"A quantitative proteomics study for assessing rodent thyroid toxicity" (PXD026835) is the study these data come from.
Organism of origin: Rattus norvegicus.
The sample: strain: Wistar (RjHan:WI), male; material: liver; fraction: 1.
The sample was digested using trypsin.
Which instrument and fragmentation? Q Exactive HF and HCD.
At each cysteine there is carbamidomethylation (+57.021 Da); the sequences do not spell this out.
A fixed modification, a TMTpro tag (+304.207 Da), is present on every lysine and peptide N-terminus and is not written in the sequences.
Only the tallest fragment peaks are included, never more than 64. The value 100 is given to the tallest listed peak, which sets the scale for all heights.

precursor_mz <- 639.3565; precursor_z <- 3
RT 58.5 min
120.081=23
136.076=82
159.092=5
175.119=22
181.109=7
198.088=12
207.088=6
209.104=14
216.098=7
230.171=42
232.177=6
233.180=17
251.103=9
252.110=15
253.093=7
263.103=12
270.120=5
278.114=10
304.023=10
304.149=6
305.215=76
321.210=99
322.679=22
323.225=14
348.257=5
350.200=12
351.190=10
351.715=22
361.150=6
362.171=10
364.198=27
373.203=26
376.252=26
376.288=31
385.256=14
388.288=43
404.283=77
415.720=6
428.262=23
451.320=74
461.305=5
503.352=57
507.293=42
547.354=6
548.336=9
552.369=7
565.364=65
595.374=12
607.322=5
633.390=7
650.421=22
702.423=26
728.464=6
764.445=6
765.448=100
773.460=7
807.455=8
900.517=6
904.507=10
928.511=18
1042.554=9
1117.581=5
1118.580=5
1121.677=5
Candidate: VVFDYNTAHNK, 99%
Precursor mass error: +1.4 ppm
Species: Rattus norvegicus
Precursor neutral mass: 1915.048 Da
Residues the ladder does not order: none
Labelled peaks:
b4+	765.448
imm. Y	136.076
b1+	404.283
whole tag	305.215
y1+	451.320
y2+	565.364
b2+	503.352
a1+	376.288
y3+	702.423
imm. F	120.081
b3+	650.421
y3++	351.715
b5+	928.511
internal HN	252.110
internal AH	209.104
internal FD	263.103
internal NT-H2O	198.088
internal VFD	362.171
internal YN	278.114
b6+	1042.554
y2-NH3+	548.336
internal NT	216.098
y4+	773.460
internal AH-CO	181.109
y2-H2O+	547.354
a5+	900.517